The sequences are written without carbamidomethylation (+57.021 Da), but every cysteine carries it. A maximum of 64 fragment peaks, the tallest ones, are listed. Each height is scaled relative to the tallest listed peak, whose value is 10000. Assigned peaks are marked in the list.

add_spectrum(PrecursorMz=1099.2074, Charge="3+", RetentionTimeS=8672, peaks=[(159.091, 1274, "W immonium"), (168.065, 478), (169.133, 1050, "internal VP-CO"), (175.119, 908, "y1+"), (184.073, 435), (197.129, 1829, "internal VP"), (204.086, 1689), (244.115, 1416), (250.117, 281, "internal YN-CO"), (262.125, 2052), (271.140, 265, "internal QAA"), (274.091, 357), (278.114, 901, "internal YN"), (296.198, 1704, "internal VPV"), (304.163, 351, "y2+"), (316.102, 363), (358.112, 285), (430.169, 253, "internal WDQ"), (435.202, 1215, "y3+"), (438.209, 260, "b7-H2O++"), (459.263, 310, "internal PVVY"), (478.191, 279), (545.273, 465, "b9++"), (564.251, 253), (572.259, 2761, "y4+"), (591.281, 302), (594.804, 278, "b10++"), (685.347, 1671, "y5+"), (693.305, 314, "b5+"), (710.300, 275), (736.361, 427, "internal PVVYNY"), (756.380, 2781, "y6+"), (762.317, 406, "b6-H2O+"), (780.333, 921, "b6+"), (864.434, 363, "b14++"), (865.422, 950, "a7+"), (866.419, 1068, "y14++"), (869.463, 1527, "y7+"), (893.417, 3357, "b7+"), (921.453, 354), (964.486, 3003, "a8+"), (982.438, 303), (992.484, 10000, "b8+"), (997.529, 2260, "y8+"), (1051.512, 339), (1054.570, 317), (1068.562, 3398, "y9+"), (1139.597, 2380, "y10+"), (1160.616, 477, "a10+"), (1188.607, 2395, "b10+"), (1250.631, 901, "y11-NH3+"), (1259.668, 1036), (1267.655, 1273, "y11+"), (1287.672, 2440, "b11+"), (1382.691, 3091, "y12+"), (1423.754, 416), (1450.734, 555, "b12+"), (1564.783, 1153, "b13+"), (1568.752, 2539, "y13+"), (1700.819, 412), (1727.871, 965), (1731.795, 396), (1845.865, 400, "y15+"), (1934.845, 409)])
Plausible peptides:
  RFEEMSIVPVVYNYWDQAAQIALHMER - firm
Molecular formula: C149H223N39O42S2
Precursor error: +1.5 ppm
Explained intensity: 83%
Backbone bonds with an ion: 22 of 26
Source protein: Complement C4 (LOC106573398, A0ABM3EVL7)
Neutral mass: 3294.600 Da
Residues the ladder does not order: R1-M5

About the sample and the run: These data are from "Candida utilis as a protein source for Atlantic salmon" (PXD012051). The biological material was derived from Salmo salar. Recorded for this sample: material: blood plasma. Proteolysis: trypsin. Acquisition instrument: Q Exactive.